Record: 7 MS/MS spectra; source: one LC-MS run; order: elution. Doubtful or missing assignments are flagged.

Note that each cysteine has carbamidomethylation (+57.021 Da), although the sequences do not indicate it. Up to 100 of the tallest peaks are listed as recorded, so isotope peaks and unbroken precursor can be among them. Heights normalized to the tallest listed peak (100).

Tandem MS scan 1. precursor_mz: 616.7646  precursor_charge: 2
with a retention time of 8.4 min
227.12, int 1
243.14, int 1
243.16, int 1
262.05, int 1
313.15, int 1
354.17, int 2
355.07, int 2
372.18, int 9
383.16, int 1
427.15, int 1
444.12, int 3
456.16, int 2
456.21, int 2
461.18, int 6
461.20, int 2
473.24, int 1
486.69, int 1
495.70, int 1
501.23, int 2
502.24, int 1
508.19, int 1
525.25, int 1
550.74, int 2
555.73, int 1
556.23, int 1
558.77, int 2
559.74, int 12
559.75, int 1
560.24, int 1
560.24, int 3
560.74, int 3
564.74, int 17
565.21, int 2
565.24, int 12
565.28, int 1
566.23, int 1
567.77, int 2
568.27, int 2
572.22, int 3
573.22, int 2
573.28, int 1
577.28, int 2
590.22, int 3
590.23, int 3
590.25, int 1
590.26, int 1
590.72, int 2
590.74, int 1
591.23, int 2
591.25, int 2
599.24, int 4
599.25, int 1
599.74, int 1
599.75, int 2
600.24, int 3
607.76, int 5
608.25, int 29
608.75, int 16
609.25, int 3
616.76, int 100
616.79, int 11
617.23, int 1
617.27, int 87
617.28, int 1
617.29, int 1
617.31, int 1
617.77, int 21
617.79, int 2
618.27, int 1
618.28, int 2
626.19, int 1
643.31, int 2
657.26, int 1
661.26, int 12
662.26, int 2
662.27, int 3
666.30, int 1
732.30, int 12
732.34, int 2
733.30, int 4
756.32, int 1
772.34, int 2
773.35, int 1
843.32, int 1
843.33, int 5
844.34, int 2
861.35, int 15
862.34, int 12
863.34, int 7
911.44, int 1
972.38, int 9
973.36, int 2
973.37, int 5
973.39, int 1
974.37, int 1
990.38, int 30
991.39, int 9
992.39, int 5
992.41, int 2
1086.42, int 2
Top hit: NKEEAAEY[Phospho]AK
Chance of being right: 0.99
Protein: Small ribosomal subunit protein eS6 (RPS6, P62753)
Neutral mass: 1231.515 Da
Labelled peaks:
- 461.18: y3
- 590.22: y4
- 661.26: y5
- 732.30: y6
- 861.35: y7
- 990.38: y8
- 495.70: y8++
- 559.74: y9++
- 243.14: b2
- 372.18: b3
- 501.23: b4
- 643.31: b6
- 772.34: b7
- 508.19: b8++
- 1086.42: b9
- 572.22: y4-H2O
- 843.33: y7-H2O
- 972.38: y8-H2O
- 973.36: y8-NH3
- 486.69: y8-H2O++
- 550.74: y9-H2O++
- 354.17: b3-H2O
- 313.15: b6-H2O++
- 473.24: a4
- 567.77: p-H3PO4++
- 607.76: p-H2O++
- 608.25: p-NH3++
- 616.76: p++
- 560.24: y9++ M+1
- 560.74: y9++ M+2
- 568.27: p-H3PO4++ M+1
- 573.22: y4-H2O M+1
- 608.75: p-NH3++ M+1
- 609.25: p-NH3++ M+2
- 617.27: p++ M+1
- 662.26: y5 M+1
- 733.30: y6 M+1
- 844.34: y7-H2O M+1
- 862.34: y7 M+1
- 863.34: y7 M+2
- 973.37: y8-H2O M+1
- 974.37: y8-NH3 M+1
- 991.39: y8 M+1
- 992.39: y8 M+2

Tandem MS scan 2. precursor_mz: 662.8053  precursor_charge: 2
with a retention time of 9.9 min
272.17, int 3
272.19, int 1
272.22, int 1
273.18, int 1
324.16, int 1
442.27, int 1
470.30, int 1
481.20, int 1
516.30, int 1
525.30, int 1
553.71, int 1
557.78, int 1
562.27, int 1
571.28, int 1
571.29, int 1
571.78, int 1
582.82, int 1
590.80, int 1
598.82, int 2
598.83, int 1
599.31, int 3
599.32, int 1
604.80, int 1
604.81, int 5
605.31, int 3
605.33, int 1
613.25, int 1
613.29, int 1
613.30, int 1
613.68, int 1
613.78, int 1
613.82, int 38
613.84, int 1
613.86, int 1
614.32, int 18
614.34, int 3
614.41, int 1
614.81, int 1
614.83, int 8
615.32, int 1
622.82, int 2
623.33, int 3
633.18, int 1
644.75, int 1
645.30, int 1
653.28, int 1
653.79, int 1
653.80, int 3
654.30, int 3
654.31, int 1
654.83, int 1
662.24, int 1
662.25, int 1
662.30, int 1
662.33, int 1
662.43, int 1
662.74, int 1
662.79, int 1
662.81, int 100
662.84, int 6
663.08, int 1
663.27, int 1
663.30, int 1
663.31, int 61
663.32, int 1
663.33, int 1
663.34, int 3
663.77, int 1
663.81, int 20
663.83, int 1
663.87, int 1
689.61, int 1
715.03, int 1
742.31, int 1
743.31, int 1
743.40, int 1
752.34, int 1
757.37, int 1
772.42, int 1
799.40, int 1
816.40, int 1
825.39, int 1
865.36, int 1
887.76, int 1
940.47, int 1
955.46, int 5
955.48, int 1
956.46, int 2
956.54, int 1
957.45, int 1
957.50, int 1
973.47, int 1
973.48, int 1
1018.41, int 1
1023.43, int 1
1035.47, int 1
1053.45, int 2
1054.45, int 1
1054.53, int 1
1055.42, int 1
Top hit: IRAENGTGSS[Phospho]PR
Chance of being right: 0.80
Not ruled out: IRAENGTGS[Phospho]SPR, probability 0.10
The doubt is over which residue is modified.
Protein: Exosome complex component RRP46 (EXOSC5, Q9NQT4)
Neutral mass: 1323.596 Da
Labelled peaks (first sequence):
- 272.17: y2
- 1055.42: y10
- 799.40: b8
- 1053.45: b10
- 757.37: y8-H3PO4
- 957.45: y10-H3PO4
- 623.33: b6-H2O
- 955.46: b10-H3PO4
- 613.82: p-H3PO4++
- 653.79: p-H2O++
- 654.30: p-NH3++
- 662.81: p++
- 273.18: y2 M+1
- 614.32: p-H3PO4++ M+1
- 956.46: b10-H3PO4 M+1
- 1054.45: b10 M+1

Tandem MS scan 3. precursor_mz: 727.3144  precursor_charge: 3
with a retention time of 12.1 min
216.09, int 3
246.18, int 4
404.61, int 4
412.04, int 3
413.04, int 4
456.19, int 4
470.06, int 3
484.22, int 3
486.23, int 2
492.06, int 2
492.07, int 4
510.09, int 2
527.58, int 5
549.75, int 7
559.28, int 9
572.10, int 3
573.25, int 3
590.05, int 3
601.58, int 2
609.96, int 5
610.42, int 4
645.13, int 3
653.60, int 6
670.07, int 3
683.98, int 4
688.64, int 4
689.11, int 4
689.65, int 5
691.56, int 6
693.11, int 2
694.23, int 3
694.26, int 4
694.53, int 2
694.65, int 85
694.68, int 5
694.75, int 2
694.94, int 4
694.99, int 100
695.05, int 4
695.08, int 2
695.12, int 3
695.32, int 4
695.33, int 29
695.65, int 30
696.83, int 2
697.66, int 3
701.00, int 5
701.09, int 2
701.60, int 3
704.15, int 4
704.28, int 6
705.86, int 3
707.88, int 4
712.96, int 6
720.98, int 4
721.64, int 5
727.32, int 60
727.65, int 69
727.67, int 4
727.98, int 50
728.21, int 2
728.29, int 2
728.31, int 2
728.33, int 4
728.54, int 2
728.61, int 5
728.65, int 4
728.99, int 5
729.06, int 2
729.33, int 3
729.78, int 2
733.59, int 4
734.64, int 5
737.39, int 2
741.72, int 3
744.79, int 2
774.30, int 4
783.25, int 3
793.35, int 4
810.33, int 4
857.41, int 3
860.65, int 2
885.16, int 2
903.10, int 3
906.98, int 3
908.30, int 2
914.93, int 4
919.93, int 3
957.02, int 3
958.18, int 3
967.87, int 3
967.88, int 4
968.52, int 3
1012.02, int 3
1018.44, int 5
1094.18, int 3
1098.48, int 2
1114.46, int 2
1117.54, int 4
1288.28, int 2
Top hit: GS[Phospho]QNSSEHRPPASSTSEDVK
Chance of being right: 0.55
Not ruled out: GSQNS[Phospho]SEHRPPASSTSEDVK, probability 0.25; GSQNSS[Phospho]EHRPPASSTSEDVK, probability 0.05; other, probability 0.15
The doubt is over which residue is modified.
Protein: Zinc finger protein 609 (ZNF609, O15014)
Neutral mass: 2178.921 Da
Labelled peaks (first sequence):
- 246.18: y2
- 1117.54: y11
- 559.28: y11++
- 705.86: y13++
- 857.41: y16++
- 609.96: y17+++
- 967.88: b18++
- 696.83: y13-H2O++
- 456.19: b5-H3PO4
- 694.65: p-H3PO4+++
- 721.64: p-NH3+++
- 727.32: p+++
- 727.65: p+++ M+1
- 727.98: p+++ M+2
- 728.31: p+++ M+3

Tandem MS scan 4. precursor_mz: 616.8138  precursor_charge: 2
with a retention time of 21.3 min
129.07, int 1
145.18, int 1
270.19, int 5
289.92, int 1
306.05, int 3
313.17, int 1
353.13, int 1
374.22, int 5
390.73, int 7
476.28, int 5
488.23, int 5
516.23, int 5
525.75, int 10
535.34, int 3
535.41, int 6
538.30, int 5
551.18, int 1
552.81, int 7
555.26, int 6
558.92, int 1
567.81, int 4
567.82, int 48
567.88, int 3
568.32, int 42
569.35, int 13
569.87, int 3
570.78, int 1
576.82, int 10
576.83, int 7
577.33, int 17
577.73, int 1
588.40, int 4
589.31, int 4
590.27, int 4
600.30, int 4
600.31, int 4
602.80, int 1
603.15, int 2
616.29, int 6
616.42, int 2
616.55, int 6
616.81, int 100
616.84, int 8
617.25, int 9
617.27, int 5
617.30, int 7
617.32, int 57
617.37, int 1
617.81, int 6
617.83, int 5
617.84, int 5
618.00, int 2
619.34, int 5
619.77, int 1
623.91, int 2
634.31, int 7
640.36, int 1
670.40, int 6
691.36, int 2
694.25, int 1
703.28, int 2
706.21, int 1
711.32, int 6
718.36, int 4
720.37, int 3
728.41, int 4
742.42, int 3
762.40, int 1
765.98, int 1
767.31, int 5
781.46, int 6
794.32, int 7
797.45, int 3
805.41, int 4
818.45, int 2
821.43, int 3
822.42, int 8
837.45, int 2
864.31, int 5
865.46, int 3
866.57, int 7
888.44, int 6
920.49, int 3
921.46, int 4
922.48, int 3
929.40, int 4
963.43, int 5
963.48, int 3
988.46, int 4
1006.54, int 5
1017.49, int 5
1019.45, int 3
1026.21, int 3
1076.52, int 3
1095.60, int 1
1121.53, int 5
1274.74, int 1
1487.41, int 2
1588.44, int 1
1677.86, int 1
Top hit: RIPVS[Phospho]PEQAR
Chance of being right: 0.98
Protein: Actin-related protein 8 (ACTR8, Q9H981)
Neutral mass: 1231.613 Da
Labelled peaks:
- 374.22: y3
- 600.31: y5
- 767.31: y6
- 963.43: y8
- 1076.52: y9
- 270.19: b2
- 865.46: y8-H3PO4
- 535.34: b5-H3PO4
- 567.82: p-H3PO4++
- 616.81: p++
- 568.32: p-H3PO4++ M+1

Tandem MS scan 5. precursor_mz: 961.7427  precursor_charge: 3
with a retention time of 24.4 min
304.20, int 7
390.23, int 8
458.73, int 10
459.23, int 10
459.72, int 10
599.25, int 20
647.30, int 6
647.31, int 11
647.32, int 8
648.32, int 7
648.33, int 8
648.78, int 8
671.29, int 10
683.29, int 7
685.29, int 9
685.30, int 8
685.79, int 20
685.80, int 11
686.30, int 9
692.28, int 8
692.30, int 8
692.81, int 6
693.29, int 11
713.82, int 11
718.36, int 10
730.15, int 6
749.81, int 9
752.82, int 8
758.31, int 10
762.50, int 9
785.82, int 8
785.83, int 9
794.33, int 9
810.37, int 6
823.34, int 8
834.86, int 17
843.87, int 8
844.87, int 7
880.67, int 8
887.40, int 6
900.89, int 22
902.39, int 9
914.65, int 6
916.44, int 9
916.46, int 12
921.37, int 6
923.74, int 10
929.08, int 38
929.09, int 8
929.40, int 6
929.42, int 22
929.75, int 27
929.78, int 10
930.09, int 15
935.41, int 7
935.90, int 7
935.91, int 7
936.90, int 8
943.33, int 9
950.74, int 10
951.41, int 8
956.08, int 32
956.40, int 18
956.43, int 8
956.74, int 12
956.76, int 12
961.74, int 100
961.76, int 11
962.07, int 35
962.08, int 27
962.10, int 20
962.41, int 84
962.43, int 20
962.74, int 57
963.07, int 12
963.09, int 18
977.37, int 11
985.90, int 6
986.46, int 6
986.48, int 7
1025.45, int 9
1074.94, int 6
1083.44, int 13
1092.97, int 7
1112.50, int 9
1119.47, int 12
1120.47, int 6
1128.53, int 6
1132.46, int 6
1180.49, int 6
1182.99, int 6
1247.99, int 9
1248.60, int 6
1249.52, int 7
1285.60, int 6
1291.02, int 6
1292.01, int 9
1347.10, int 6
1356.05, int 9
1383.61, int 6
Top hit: AETEEAAHSVSQEMSVNS[Phospho]PTAQESQR
Chance of being right: 0.99
Protein: Zinc finger and BTB domain-containing protein 40 (ZBTB40, Q9NUA8)
Neutral mass: 2882.206 Da
Labelled peaks:
- 647.31: y5
- 718.36: y6
- 916.44: y8
- 458.73: y8++
- 1083.44: y9
- 599.25: y10++
- 648.78: y11++
- 1383.61: y12
- 692.30: y12++
- 1025.45: b10
- 1112.50: b11
- 685.30: b13++
- 794.33: b15++
- 843.87: b16++
- 900.89: b17++
- 1182.99: b22++
- 1291.02: b24++
- 1180.49: y10-NH3
- 1285.60: y12-H3PO4
- 683.29: y12-H2O++
- 921.37: y16-NH3++
- 785.82: b15-NH3++
- 834.86: b16-H2O++
- 935.41: b18-H3PO4++
- 1074.94: b20-NH3++
- 929.08: p-H3PO4+++
- 956.08: p-NH3+++
- 961.74: p+++
- 459.23: y8++ M+1
- 459.72: y8++ M+2
- 648.32: y5 M+1
- 685.80: b13++ M+1
- 686.30: b13++ M+2
- 929.40: p-H3PO4+++ M+1
- 935.91: b18-H3PO4++ M+1
- 962.07: p+++ M+1
- 962.08: p+++ M+1
- 962.41: p+++ M+2
- 962.74: p+++ M+3

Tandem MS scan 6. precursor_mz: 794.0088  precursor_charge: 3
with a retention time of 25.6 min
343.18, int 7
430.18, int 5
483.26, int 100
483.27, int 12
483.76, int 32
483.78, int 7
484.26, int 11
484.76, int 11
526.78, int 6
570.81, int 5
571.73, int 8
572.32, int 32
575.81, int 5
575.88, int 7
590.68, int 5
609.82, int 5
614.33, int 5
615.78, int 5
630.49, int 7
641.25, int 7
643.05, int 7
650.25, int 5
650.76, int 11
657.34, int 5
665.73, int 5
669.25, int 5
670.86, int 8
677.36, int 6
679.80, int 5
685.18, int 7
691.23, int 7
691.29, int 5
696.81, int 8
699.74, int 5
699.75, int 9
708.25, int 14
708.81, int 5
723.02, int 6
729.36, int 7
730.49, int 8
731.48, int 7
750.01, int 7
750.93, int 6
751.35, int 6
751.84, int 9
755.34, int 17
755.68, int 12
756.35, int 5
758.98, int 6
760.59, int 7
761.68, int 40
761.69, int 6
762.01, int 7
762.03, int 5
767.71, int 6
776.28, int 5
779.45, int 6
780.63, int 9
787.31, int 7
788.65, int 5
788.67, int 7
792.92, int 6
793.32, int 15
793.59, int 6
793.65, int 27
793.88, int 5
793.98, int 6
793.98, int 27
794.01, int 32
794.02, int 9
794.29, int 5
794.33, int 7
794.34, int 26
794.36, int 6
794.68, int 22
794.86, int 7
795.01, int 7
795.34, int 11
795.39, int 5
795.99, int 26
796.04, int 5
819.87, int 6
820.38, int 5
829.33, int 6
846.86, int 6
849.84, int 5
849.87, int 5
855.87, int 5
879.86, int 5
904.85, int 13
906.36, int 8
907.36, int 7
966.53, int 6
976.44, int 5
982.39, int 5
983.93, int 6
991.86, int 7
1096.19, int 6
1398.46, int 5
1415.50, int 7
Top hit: EHYPVSS[Phospho]PSS[Phospho]PSPPAQPGGVSR
Chance of being right: 0.25
Not ruled out: EHYPVSS[Phospho]PSSPS[Phospho]PPAQPGGVSR, probability 0.15; EHYPVS[Phospho]SPSS[Phospho]PSPPAQPGGVSR, probability 0.10; EHYPVS[Phospho]SPSSPS[Phospho]PPAQPGGVSR, probability 0.05; other, probability 0.45
The doubt is over which residue is modified.
Neutral mass: 2379.005 Da
Labelled peaks (first sequence):
- 572.32: y6
- 483.26: y10++
- 526.78: y11++
- 430.18: b3
- 1415.50: b12
- 708.25: b12++
- 904.85: b16++
- 609.82: y13-H3PO4++
- 855.87: b16-H3PO4++
- 794.01: p+++
- 483.76: y10++ M+1
- 484.26: y10++ M+2

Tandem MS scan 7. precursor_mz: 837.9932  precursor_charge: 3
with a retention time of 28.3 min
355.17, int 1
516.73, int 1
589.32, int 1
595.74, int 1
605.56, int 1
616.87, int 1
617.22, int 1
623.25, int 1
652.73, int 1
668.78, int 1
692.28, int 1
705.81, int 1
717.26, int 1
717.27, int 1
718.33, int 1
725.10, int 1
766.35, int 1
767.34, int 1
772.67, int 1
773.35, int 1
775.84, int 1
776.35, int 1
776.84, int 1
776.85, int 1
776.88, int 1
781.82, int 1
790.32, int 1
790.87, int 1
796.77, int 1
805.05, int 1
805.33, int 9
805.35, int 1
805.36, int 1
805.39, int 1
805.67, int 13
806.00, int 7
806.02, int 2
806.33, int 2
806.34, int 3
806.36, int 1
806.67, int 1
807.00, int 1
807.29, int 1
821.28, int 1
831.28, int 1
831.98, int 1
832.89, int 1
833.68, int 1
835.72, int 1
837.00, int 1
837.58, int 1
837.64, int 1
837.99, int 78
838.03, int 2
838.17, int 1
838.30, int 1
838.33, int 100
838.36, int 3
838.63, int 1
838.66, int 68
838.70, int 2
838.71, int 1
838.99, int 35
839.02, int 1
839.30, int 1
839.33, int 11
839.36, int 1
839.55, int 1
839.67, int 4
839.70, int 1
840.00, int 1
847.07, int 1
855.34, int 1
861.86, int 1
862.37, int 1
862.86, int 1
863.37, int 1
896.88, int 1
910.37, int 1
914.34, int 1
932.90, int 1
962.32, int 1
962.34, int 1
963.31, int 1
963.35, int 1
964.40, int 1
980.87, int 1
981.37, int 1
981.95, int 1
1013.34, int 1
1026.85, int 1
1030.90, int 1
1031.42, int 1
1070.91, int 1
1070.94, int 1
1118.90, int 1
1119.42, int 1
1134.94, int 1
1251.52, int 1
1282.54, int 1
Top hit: RES[Phospho]VAS[Phospho]GDDRAEEDMDEAIEK
Chance of being right: 0.99
Protein: Microtubule-associated protein 1B (MAP1B, P46821)
Neutral mass: 2510.958 Da
Labelled peaks:
- 589.32: y5
- 718.33: y12++
- 775.84: y13++
- 861.86: y15++
- 980.87: y17++
- 623.25: b5
- 617.22: b10++
- 652.73: b11++
- 717.26: b12++
- 962.32: b16++
- 1026.85: b17++
- 1118.90: b19++
- 595.74: y10-H2O++
- 355.17: b3-H3PO4
- 692.28: b6-H3PO4
- 805.33: p-H3PO4+++
- 831.98: p-H2O+++
- 837.99: p+++
- 862.37: y15++ M+1
- 862.86: y15++ M+2
- 981.37: y17++ M+1

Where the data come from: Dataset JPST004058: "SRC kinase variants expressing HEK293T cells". Taxon: Homo sapiens. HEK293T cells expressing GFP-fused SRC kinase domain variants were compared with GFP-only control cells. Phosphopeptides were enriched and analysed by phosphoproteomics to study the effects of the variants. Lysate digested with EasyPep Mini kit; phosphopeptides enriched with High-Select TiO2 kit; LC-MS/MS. The sample: strain: HEK293T; material: cell lysate; extract: TiO2 phosphopeptide enrichment. Proteins were subjected to digestion with trypsin.